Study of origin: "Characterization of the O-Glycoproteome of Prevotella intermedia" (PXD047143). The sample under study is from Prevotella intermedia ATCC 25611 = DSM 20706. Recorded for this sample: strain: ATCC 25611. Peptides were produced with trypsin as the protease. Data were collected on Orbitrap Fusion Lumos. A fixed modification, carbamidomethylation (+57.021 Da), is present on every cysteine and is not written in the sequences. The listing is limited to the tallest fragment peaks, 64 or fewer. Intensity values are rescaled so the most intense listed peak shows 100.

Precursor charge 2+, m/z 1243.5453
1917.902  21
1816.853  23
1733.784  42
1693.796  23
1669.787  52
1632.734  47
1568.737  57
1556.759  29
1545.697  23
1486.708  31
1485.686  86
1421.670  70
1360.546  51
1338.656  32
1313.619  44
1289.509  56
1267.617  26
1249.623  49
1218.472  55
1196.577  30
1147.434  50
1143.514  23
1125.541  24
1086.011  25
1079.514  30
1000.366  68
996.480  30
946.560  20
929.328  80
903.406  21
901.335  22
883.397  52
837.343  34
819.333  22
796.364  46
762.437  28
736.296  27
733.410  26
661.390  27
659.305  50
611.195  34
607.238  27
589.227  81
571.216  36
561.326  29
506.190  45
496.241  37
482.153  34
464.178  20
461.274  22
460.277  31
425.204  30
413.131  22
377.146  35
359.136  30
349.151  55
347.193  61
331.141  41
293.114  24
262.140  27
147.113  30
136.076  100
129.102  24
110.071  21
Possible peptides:
* SNDPSEYHAFAAAYNDATTIAEK	good, 90%
Matched intensity: 22%
Backbone bonds with an ion: 10 of 22
Observed mass: 2485.076 Da
Cleavage: one end was not made by the enzyme
Interpreted peaks:
1917.902  21 = none
1816.853  23 = none
1733.784  42 = none
1693.796  23 = none
1669.787  52 = none
1632.734  47 = none
1568.737  57 = none
1556.759  29 = y15
1545.697  23 = none
1486.708  31 = none
1485.686  86 = none
1421.670  70 = none
1360.546  51 = none
1338.656  32 = y13
1313.619  44 = none
1289.509  56 = none
1267.617  26 = y12
1249.623  49 = none
1218.472  55 = none
1196.577  30 = y11
1147.434  50 = none
1143.514  23 = none
1125.541  24 = y10
1086.011  25 = none
1079.514  30 = none
1000.366  68 = none
996.480  30 = none
946.560  20 = none
929.328  80 = none
903.406  21 = none
901.335  22 = none
883.397  52 = none
837.343  34 = none
819.333  22 = none
796.364  46 = none
762.437  28 = none
736.296  27 = none
733.410  26 = y7
661.390  27 = none
659.305  50 = none
611.195  34 = none
607.238  27 = none
589.227  81 = none
571.216  36 = none
561.326  29 = y5
506.190  45 = none
496.241  37 = none
482.153  34 = none
464.178  20 = int(AYND)
461.274  22 = none
460.277  31 = y4
425.204  30 = none
413.131  22 = none
377.146  35 = none
359.136  30 = none
349.151  55 = int(AYN)
347.193  61 = y3
331.141  41 = none
293.114  24 = none
262.140  27 = none
147.113  30 = y1
136.076  100 = Y immonium
129.102  24 = y1-18
110.071  21 = H immonium